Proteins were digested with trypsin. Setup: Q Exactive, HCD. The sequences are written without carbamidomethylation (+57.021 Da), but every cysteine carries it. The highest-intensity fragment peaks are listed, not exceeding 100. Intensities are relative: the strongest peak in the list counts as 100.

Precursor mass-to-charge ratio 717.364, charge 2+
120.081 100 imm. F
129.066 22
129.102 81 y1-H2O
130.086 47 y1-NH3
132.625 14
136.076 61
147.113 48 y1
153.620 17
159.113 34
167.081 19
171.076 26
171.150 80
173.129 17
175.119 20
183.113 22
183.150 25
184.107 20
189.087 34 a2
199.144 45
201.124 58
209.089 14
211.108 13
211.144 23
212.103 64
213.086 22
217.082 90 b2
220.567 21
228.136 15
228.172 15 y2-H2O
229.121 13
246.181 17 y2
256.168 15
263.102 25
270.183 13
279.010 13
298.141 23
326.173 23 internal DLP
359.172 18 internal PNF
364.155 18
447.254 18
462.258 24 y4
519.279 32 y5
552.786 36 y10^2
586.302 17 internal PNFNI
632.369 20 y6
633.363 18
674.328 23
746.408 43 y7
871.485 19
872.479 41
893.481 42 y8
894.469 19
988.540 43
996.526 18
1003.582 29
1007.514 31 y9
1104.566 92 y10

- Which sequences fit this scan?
  TDLPNFNIGDTVK, probability 99%

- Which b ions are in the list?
  b2.

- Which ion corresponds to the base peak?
  m/z 120.081 represents imm. F, namely the immonium ion of phenylalanine.

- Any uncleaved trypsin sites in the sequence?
  None were missed.

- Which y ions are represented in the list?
  y1, y2, y4, y5, y6, y7, y8, y9 and y10.